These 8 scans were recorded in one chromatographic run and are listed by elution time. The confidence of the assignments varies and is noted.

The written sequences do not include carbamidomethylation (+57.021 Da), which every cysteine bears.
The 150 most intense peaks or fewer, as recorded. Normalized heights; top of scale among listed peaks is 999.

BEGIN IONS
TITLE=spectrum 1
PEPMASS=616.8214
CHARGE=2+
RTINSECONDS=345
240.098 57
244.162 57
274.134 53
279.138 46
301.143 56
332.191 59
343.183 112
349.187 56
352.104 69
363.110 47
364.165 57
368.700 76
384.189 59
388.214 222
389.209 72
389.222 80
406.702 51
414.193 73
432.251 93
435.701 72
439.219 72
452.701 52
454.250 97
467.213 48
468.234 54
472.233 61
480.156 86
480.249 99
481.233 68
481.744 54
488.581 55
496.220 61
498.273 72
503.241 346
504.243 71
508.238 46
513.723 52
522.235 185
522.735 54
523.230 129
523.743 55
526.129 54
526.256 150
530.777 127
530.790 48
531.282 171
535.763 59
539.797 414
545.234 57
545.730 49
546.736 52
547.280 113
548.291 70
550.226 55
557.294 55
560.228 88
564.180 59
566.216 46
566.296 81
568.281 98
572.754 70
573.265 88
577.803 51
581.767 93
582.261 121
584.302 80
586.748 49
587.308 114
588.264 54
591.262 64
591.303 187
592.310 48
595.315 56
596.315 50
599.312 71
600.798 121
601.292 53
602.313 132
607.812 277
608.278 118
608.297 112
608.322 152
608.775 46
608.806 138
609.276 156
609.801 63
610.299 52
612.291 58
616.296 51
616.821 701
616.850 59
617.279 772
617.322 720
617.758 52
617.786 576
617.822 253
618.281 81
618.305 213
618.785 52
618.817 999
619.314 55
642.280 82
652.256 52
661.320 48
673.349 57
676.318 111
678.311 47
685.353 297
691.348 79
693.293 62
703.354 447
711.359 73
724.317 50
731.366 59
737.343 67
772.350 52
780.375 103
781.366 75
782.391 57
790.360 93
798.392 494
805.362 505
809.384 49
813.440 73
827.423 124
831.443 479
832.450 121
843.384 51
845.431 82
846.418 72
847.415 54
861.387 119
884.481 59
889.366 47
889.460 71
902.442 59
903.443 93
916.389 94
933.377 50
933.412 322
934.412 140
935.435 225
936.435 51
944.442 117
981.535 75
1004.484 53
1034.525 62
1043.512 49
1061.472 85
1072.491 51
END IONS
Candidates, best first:
1. TATQKTVDGPSK - high, 99%
PTMs: none; Calculated monoisotopic mass: 1231.6408 Da; Precursor mass error: -10.2 ppm; Residues whose order the peaks leave open: P10-K12
Identified fragments: 274.134 b3, 343.183 y7-H2O 2+, 384.189 b4-H2O, 388.214 y4, 480.249 y9 2+, 503.241 y5, 504.243 y5 13C, 530.777 y10 2+, 557.294 y11-H2O 2+, 566.296 y11 2+, 584.302 y6-H2O, 602.313 y6, 607.812 prec-H2O 2+, 608.322 prec-NH3 2+, 616.821 prec 2+, 617.322 prec 2+ 13C, 617.822 prec 2+ 13C2, 685.353 y7-H2O, 703.354 y7, 813.440 y8-H2O, 827.423 b8-H2O, 831.443 y8, 832.450 y8 13C, 845.431 b8, 902.442 b9, 1043.512 y10-NH3

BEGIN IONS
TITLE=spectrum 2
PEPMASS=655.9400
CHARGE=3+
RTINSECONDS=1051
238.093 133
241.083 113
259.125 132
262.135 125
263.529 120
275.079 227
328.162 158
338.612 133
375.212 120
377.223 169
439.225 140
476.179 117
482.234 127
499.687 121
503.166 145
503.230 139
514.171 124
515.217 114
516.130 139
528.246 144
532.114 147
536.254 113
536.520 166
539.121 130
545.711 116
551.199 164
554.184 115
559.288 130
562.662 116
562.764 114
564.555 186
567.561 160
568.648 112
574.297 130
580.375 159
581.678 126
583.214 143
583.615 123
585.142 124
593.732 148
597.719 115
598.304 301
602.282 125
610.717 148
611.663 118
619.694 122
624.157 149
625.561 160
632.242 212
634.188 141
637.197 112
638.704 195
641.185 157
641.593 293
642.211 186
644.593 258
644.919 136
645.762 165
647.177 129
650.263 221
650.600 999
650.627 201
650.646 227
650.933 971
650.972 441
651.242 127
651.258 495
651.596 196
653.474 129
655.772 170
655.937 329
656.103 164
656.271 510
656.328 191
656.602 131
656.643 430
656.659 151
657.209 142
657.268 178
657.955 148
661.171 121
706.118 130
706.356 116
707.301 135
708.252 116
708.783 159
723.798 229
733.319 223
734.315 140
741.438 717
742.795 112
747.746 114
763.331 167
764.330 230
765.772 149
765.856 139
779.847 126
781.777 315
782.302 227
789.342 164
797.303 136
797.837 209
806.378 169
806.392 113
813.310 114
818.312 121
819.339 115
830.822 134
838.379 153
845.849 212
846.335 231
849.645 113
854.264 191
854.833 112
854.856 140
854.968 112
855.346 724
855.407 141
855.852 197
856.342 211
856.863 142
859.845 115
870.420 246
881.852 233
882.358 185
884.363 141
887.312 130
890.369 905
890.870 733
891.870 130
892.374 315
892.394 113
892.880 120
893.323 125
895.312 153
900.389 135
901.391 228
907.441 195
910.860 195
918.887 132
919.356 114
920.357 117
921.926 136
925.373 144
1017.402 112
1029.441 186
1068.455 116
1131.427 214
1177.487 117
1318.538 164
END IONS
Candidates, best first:
1. WADECKFEHNNCLDK - low, 60%
2. other - low, 40%
Identified fragments: 259.125 y4-H2O 2+, 262.135 y2, 515.217 y8 2+, 593.732 b9-NH3 2+, 650.263 prec-NH3 3+, 655.937 prec 3+, 656.271 prec 3+ 13C, 656.602 prec 3+ 13C2, 723.798 y11-H2O 2+, 763.331 y6, 845.849 y13-H2O 2+, 846.335 y13-NH3 2+, 854.856 y13 2+, 881.852 y14-NH3 2+, 882.358 y14-NH3 2+ 13C, 890.369 y14 2+, 890.870 y14 2+ 13C, 900.389 y7, 919.356 b7-H2O, 920.357 b7-NH3, 1029.441 y8

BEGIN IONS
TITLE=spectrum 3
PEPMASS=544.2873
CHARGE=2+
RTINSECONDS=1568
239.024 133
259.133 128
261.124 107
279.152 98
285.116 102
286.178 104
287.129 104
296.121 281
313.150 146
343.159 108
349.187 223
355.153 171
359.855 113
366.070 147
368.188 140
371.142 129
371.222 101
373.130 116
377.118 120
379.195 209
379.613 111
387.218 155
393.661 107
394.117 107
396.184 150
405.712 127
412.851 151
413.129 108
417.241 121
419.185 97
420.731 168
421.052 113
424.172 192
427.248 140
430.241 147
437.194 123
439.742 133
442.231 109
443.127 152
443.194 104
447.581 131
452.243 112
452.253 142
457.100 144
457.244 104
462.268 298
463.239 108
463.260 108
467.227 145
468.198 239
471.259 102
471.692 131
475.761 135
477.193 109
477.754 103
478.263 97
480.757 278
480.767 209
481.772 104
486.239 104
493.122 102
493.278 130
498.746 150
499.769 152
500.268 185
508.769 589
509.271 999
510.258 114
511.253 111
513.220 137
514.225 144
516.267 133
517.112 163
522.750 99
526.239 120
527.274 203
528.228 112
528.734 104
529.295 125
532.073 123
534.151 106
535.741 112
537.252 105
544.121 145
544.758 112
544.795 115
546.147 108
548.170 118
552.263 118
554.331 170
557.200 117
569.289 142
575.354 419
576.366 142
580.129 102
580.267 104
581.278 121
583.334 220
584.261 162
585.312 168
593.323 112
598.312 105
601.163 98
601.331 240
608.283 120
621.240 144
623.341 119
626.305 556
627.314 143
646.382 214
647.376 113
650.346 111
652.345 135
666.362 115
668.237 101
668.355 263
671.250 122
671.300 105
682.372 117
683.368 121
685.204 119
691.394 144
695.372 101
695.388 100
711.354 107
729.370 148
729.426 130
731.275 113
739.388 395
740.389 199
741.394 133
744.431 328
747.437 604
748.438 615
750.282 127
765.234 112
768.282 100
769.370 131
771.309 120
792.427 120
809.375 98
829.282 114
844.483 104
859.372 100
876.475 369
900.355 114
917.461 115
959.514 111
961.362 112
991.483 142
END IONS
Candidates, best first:
1. AGT(-h2o)ETAILAMK - fairly high, 85%
2. other - very low, 15%
PTMs: dehydration on T3; Calculated monoisotopic mass: 1086.5743 Da; Precursor mass error: -13.1 ppm; Residues whose order the peaks leave open: A9-K11
Identified fragments: 261.124 y2-NH3, 349.187 y3, 424.172 b5-H2O, 462.268 y4, 499.769 y10-H2O 2+, 500.268 y10-H2O 2+ 13C, 508.769 y10 2+, 513.220 b6, 575.354 y5, 598.312 a7, 626.305 b7, 627.314 b7 13C, 646.382 y6, 729.426 y7-H2O, 739.388 b8, 740.389 b8 13C, 741.394 b8 13C2, 747.437 y7, 876.475 y8, 959.514 y9

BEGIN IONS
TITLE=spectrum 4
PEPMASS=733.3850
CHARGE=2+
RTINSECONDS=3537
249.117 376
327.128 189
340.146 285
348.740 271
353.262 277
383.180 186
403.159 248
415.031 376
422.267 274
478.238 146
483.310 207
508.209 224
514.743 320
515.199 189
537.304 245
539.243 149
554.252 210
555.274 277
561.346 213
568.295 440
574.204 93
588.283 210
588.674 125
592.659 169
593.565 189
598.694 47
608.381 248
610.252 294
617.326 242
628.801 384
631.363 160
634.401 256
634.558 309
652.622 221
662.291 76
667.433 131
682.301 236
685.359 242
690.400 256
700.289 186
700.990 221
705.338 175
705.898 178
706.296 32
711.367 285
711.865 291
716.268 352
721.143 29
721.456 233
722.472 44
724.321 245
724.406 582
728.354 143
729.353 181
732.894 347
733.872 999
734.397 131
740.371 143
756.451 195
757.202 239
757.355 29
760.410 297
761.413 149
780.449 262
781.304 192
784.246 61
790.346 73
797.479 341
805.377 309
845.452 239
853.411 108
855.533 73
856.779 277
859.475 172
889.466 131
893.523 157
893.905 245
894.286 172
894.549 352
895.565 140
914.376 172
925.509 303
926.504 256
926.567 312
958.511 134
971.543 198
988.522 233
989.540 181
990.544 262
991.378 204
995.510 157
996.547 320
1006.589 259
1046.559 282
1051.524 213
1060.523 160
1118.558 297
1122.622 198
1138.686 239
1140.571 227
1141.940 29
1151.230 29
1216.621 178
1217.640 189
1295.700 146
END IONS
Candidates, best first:
1. TFVEEVEAQLTAK with an M+1 precursor - low, 55%
2. other - low, 45%
Identified fragments: 249.117 b2, 631.363 y6, 705.338 b6, 760.410 y7, 761.413 y7 13C, 859.475 y8, 988.522 y9, 1216.621 y11

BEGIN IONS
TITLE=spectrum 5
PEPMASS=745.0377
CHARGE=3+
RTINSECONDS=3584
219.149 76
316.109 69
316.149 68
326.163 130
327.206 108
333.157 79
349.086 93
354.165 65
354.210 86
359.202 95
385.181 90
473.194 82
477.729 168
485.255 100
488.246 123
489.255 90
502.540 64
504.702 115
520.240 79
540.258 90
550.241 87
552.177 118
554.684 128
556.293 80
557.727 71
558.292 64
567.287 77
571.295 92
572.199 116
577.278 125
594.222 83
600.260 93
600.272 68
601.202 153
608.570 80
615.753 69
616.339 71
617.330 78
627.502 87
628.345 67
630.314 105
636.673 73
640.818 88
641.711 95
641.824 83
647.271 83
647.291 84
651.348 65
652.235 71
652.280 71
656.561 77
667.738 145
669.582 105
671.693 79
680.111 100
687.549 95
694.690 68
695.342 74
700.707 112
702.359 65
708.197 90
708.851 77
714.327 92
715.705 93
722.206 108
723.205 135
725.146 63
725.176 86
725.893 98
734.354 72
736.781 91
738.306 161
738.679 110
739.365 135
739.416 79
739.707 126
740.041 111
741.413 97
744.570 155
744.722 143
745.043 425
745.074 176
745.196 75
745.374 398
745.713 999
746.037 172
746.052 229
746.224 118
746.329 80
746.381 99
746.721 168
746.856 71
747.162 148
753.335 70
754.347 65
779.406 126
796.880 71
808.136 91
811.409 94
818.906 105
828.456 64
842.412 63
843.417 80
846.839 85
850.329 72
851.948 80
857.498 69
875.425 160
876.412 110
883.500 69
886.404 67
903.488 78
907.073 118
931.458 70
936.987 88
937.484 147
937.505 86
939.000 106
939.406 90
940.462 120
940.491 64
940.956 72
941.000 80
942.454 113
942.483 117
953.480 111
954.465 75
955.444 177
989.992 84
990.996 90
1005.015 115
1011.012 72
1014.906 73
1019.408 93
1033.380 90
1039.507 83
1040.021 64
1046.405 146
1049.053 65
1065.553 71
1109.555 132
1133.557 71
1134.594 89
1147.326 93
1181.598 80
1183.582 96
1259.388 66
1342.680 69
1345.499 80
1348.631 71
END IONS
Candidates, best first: no confident match

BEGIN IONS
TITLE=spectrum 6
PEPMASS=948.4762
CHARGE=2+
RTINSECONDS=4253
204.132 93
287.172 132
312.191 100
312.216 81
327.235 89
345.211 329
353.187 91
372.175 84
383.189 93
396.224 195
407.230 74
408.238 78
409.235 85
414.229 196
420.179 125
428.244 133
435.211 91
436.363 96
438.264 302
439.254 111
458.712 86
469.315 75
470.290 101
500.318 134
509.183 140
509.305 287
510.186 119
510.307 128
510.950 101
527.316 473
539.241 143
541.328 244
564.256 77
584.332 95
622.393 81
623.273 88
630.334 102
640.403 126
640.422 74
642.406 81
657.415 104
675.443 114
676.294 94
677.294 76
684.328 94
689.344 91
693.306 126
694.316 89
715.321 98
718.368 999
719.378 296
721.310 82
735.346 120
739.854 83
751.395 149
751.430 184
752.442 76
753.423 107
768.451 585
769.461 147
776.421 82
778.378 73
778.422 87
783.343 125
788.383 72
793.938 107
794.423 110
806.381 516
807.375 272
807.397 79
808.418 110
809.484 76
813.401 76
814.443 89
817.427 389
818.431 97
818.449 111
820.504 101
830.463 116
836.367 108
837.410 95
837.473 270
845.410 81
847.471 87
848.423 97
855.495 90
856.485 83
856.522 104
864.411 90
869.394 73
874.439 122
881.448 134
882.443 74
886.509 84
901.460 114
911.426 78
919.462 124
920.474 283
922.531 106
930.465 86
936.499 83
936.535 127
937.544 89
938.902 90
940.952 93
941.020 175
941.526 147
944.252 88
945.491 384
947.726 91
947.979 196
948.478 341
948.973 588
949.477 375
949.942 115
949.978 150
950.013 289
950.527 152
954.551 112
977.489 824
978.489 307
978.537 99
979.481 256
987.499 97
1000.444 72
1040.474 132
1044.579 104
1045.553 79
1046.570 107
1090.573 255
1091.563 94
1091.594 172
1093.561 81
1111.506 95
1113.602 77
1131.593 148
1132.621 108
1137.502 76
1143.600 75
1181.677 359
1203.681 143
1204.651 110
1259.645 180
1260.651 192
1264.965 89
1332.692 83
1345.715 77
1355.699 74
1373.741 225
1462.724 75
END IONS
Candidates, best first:
1. LASYEEILPELVSSSMK - medium, 75%
2. other - very low, 25%
Identified fragments: 539.241 y5, 564.256 b5, 693.306 b6, 751.395 y7, 788.383 b7-H2O, 806.381 b7, 901.460 b8-H2O, 919.462 b8, 948.478 prec 2+, 948.973 prec 2+ 13C, 949.477 prec 2+ 13C2, 949.978 prec 2+ 13C3, 977.489 y9, 978.489 y9 13C, 1090.573 y10, 1203.681 y11, 1332.692 y12

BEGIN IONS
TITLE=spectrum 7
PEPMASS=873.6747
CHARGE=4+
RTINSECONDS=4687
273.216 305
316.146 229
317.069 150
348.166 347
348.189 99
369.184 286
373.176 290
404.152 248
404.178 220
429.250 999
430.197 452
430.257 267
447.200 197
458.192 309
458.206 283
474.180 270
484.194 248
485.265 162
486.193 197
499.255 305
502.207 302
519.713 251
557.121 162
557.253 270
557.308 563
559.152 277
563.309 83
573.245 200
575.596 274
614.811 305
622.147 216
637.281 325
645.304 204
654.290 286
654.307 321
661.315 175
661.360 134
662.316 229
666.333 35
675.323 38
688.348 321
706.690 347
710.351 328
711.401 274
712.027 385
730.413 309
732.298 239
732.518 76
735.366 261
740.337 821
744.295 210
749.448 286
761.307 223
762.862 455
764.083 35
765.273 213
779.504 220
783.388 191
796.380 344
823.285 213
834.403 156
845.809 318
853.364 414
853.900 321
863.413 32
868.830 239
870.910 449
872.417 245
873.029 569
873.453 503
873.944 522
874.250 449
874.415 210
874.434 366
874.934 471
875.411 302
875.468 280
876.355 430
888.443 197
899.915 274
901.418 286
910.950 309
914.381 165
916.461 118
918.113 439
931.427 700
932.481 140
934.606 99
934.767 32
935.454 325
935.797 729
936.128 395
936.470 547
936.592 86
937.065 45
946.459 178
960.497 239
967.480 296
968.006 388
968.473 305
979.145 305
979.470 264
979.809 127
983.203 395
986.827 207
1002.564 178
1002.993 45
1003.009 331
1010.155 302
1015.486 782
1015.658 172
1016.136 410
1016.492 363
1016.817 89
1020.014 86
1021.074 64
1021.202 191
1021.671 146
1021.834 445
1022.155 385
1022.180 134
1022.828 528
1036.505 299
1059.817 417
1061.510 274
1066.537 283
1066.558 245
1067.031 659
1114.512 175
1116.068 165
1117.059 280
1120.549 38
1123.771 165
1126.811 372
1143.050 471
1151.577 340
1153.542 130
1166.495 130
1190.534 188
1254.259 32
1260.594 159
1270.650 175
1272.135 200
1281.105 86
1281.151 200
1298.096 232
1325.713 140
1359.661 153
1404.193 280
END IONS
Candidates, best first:
1. MALIQMGSVEEAVQALIDLHN(deam)HDLGENHHLR - very low, 25%
2. MALIQMGSVEEAVQALIDLHNHDLGEN(deam)HHLR - very low, 15%
3. other - low, 60%
The fragments leave the site open.
Identified fragments (top candidate): 429.250 b4, 430.257 b4 13C, 557.308 b5, 688.348 b6, 740.337 y12 2+, 910.950 y15 2+, 916.461 y24 3+, 935.454 y25 3+, 935.797 y25 3+ 13C, 936.128 y25 3+ 13C2, 936.470 y25 3+ 13C3, 967.480 y16 2+, 979.145 y26 3+, 1003.009 y17 2+, 1021.834 y27 3+, 1066.558 b20-H2O 2+, 1067.031 y18 2+, 1260.594 b12, 1272.135 y22-H2O 2+, 1281.151 y22 2+, 1359.661 b13

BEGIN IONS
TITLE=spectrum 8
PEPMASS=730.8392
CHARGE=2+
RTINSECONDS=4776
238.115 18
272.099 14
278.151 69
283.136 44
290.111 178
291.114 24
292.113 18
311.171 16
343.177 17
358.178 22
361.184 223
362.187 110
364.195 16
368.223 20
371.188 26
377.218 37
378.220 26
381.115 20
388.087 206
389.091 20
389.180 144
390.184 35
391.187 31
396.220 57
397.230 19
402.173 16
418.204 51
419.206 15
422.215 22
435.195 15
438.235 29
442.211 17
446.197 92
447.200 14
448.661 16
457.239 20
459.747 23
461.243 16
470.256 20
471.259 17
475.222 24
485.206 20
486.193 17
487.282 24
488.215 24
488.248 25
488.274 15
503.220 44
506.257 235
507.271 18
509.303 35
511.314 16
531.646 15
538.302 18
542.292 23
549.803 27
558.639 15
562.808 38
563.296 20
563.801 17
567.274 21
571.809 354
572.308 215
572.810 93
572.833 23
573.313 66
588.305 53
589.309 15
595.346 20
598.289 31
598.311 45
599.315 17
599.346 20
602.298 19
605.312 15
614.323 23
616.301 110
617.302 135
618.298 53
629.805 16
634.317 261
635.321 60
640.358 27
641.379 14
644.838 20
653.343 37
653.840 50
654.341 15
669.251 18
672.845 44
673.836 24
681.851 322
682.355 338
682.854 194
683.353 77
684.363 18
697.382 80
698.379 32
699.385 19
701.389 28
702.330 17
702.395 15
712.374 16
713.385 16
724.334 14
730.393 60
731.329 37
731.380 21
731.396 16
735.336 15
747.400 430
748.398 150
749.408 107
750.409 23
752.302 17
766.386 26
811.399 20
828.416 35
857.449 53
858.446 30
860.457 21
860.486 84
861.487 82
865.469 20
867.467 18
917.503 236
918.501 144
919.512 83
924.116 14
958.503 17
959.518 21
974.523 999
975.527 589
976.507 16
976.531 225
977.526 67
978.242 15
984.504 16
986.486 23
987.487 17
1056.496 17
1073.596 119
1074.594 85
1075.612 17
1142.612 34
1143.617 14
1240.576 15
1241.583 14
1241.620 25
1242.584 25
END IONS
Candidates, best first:
1. GYS(ph)VGGLLQEVMK - high, 99%
PTMs: phosphorylation on S3; Calculated monoisotopic mass: 1459.6782 Da; Precursor mass error: -9.8 ppm; Residues whose order the peaks leave open: Y2-S3, M12-K13
Identified fragments: 278.151 y2, 290.111 b3-H3PO4, 291.114 b3-H3PO4 13C, 371.188 int. LQE, 377.218 y3, 381.115 int. S(ph)VGG, 388.087 b3, 389.091 b3 13C, 389.180 b4-H3PO4, 390.184 b4-H3PO4 13C, 446.197 b5-H3PO4, 447.200 b5-H3PO4 13C, 470.256 int. LQEV, 488.215 int. QEVM, 488.248 y4-H2O, 503.220 b6-H3PO4, 506.257 y4, 571.809 y11-H3PO4 2+, 572.308 y11-H3PO4 2+ 13C, 572.810 y11-H3PO4 2+ 13C2, 573.313 y11-H3PO4 2+ 13C3, 616.301 b7-H3PO4, 634.317 y5, 635.321 y5 13C, 653.343 y12-H3PO4 2+, 653.840 y12-H3PO4 2+ 13C, 654.341 y12-H3PO4 2+ 13C2, 681.851 prec-H3PO4 2+, 682.355 prec-H3PO4 2+ 13C, 682.854 prec-H3PO4 2+ 13C2, 683.353 prec-H3PO4 2+ 13C3, 702.330 y12 2+, 747.400 y6, 748.398 y6 13C, 749.408 y6 13C2, 750.409 y6 13C3, 857.449 b9-H3PO4, 858.446 b9-H3PO4 13C, 860.486 y7, 861.487 y7 13C, 917.503 y8, 918.501 y8 13C, 919.512 y8 13C2, 974.523 y9, 975.527 y9 13C, 976.531 y9 13C2, 977.526 y9 13C3, 986.486 b10-H3PO4, 987.487 b10-H3PO4 13C, 1073.596 y10, 1074.594 y10 13C, 1142.612 y11-H3PO4, 1143.617 y11-H3PO4 13C

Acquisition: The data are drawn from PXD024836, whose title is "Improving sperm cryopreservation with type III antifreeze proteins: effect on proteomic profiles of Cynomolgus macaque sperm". The sample: organism: Macaca fascicularis; material: sperm. Digestion enzyme: trypsin. Instrument: timsTOF Pro.